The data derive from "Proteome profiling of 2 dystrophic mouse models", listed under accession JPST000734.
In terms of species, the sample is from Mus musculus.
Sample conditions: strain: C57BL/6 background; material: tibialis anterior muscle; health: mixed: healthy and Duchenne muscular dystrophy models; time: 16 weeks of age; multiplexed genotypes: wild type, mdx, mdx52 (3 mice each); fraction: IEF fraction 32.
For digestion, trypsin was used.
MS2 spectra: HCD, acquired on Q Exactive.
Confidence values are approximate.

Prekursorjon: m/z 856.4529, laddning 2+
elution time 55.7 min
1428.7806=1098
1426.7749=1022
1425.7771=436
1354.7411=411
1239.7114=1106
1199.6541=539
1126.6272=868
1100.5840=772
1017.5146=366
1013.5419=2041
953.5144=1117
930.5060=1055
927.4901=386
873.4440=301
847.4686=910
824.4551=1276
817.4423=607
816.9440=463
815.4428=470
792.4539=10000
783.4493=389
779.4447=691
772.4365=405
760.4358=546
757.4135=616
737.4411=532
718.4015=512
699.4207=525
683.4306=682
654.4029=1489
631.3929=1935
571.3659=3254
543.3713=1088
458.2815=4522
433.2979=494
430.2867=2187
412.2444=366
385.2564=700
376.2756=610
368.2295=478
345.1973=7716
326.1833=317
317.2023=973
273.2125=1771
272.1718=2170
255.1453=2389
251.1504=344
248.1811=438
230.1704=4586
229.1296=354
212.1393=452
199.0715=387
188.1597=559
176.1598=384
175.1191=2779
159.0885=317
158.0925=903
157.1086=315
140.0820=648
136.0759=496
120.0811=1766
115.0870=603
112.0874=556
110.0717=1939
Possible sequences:
1) (+229.16)-DLLM(+15.99)M(+15.99)SEFVLPR [99%]
PTMs: a TMT 6/10/11-plex tag on the N-terminus, oxidation on M4 and oxidation on M5; Calculated mass: 1710.8888 Da; Error: +1.5 ppm; Bonds covered: 10 of 11; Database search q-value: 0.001; Observed mass: 1710.891 Da; Residues the ladder does not order: F8-V9
Ion assignments: 112.0874 imm(R-NH3), 120.0811 imm(F), 157.1086 y1-H2O+, 158.0925 y1-NH3+, 175.1191 y1+, 230.1704 cleaved tag, 255.1453 y2-NH3+, 272.1718 y2+, 317.2023 a1+, 345.1973 b1+, 368.2295 y3-NH3+, 385.2564 y3+, 430.2867 a2+, 458.2815 b2+, 543.3713 a3+, 571.3659 b3+, 631.3929 y5+, 654.4029 b4-CH4SO+, 718.4015 b4+, 760.4358 y6+, 824.4551 parent-CH4SO++, 847.4686 y7+, 930.5060 y8-CH4SO+, 1017.5146 b7-CH4SO+